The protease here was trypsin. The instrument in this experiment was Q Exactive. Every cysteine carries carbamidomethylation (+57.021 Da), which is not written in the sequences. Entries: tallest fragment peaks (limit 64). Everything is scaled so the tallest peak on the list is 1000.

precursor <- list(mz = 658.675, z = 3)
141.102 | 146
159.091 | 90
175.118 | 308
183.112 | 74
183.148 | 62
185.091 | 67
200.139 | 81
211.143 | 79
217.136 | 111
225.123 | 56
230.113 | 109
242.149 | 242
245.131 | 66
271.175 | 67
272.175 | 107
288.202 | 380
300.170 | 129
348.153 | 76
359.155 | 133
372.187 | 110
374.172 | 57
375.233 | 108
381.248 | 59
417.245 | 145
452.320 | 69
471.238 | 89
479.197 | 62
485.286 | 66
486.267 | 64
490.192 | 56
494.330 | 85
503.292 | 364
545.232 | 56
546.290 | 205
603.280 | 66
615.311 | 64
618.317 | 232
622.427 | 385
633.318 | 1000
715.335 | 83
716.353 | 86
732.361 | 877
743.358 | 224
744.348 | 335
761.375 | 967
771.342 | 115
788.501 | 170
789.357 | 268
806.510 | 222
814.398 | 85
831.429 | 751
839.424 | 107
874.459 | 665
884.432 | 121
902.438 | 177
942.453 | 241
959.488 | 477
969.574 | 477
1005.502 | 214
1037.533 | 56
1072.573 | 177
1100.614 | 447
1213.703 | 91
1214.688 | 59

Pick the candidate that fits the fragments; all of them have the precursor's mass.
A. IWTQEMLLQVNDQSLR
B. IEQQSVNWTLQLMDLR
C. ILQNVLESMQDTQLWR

Option A: IWTQEMLLQVNDQSLR.

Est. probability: 99%
Peak assignments: {"732.361": "y6", "831.429": "y7", "959.488": "y8", "288.202": "y2", "503.292": "y4", "175.118": "y1", "789.357": "b6", "242.149": "int(LQ)", "942.453": "y8-NH3", "618.317": "y5", "902.438": "b7", "1072.573": "y9", "359.155": "int(TQE)", "300.170": "b2", "884.432": "b7-H2O", "771.342": "b6-H2O", "217.136": "int(ML-CO)", "230.113": "int(TQ)", "375.233": "y3", "272.175": "a2", "159.091": "Imm-W", "471.238": "y8-H2O²⁺", "814.398": "y7-NH3", "715.335": "y6-NH3", "271.175": "y2-NH3", "485.286": "y4-H2O", "245.131": "int(ML)", "486.267": "y4-NH3", "374.172": "int(EML)", "545.232": "int(WTQE)", "490.192": "int(TQEM)"}